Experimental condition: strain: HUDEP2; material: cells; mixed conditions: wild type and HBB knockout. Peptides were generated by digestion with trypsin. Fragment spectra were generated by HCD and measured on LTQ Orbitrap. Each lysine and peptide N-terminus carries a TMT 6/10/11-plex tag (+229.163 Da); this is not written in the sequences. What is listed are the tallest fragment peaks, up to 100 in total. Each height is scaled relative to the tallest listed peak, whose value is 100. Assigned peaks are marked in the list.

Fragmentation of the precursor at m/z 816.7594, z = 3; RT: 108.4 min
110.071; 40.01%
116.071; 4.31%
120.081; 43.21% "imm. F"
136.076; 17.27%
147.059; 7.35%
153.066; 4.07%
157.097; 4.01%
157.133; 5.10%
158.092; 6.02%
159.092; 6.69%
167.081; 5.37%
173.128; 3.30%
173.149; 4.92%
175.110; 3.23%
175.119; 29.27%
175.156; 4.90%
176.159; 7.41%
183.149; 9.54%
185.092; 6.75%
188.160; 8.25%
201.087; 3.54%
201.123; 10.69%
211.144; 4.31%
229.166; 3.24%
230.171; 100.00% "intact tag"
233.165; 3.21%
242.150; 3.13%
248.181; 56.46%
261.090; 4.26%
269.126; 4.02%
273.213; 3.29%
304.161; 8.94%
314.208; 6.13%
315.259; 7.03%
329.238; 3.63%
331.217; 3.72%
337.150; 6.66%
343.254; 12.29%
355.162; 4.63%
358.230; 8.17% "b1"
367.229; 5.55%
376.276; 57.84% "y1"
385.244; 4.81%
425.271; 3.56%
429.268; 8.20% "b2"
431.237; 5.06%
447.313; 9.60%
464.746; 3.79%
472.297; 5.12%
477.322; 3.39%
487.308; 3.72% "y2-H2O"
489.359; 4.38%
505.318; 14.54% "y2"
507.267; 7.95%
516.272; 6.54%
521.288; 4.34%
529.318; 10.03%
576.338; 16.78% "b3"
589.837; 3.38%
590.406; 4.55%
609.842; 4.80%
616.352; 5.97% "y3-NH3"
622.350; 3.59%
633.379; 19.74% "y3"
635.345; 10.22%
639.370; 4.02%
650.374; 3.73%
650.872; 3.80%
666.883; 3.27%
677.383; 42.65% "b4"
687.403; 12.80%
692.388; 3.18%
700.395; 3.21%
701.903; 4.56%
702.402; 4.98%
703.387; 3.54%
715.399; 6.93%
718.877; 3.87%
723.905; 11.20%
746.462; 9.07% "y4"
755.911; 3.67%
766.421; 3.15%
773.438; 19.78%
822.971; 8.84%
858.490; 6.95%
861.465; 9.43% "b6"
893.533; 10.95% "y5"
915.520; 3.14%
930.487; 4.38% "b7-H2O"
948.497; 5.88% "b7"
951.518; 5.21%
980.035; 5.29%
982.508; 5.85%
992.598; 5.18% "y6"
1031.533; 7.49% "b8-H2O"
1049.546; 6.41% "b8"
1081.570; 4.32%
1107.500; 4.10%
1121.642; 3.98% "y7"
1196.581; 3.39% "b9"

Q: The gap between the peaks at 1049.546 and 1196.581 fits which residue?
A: A residue mass of 147.035, that of methionine (M) with oxidation, matches the observed gap of 147.035.

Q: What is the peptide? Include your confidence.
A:
1. QAFTPSSTM[Oxidation]MEVFLQEK, 0.85
2. QAFTPSSTMM[Oxidation]EVFLQEK, 0.15
Positional isomers that this scan does not fully resolve.

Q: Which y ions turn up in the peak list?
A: y1, y2, y3, y4, y5, y6 and y7.

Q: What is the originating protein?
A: Ubiquitin-associated protein 2-like (UBAP2L, Q14157), residues 422 to 438.

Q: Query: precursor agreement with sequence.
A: Error +3.3 ppm vs. calculated m/z 816.7567.